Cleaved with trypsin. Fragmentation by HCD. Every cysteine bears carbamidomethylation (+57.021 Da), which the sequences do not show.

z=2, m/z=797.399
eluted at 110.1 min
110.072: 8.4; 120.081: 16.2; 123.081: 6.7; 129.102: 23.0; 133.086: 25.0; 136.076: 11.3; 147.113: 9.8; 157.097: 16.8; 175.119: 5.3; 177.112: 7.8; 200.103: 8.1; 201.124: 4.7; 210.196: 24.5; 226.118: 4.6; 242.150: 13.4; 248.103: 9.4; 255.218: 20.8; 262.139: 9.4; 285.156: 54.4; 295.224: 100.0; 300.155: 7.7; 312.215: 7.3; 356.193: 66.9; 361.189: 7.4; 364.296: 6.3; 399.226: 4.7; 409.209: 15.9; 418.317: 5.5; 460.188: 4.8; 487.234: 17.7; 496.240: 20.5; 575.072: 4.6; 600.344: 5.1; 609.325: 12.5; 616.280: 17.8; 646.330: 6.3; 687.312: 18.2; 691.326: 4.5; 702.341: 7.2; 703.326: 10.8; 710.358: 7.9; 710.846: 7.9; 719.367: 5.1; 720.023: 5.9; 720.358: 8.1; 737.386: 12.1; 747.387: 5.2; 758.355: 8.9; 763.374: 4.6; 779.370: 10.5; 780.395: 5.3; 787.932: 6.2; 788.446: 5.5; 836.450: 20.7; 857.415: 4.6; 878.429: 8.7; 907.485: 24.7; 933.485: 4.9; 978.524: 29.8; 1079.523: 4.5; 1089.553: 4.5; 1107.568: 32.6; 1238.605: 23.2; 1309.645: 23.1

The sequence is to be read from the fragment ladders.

The precursor m/z of 797.399 at charge 2+ translates to a neutral mass of 1592.783 Da.

y ladder, starting at 19.018 for water plus a proton, read from the C-terminus:
y1 147.113: +128.095 = K
y2 262.139: +115.026 = D
y3 409.209: +147.070 = F
y4 496.240: +87.031 = S
y5 609.325: +113.085 = L/I
y6 737.386: +128.061 = Q
y7 836.450: +99.064 = V
y8 907.485: +71.035 = A
y9 978.524: +71.039 = A
y10 1107.568: +129.044 = E
y11 1238.605: +131.037 = M
y12 1309.645: +71.040 = A
From the last y ion to the whole peptide (MH+): 284.15 = a gap (could be F + H, or Q + R, in either order)

b fragments, read from the N-terminus, starting with one proton (1.007):
b 157.097: +156.090 = a gap (could be R, or G + V, in either order)
b 285.156: +128.059 = Q
b 356.193: +71.037 = A
b 487.234: +131.041 = M
b 616.280: +129.046 = E
b 687.312: +71.032 = A
b 758.355: +71.043 = A
b 857.415: +99.060 = V

From these steps alone: [156.090 Da]QAMEAAVQLSFDK. I and L are not distinguished.

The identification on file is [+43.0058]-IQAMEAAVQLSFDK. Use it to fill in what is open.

[+43.0058]-I weighs 156.090, for the gap of 156.090.
Its calculated mass is 1592.787 Da, and the precursor gives 1592.783.

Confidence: high
Peak labels:
- 356.193: b3+
- 285.156: b2+
- 1107.568: y10+
- 978.524: y9+
- 907.485: y8+
- 1238.605: y11+
- 1309.645: y12+
- 129.102: a1+
- 836.450: y7+
- 496.240: y4+
- 687.312: b6+
- 616.280: b5+
- 487.234: b4+
- 157.097: b1+
- 120.081: immonium F
- 409.209: y3+
- 242.150: internal QL
- 609.325: y5+
- 737.386: y6+
- 147.113: y1+
- 262.139: y2+
- 758.355: b7+
- 200.103: internal QA
- 720.358: y6-NH3+
- 710.846: y13-NH3++
- 710.358: y13-H2O++
- 646.330: y12-H2O++
- 460.188: internal QAME
- 201.124: internal LS
- 857.415: b8+
- 1089.553: y10-H2O+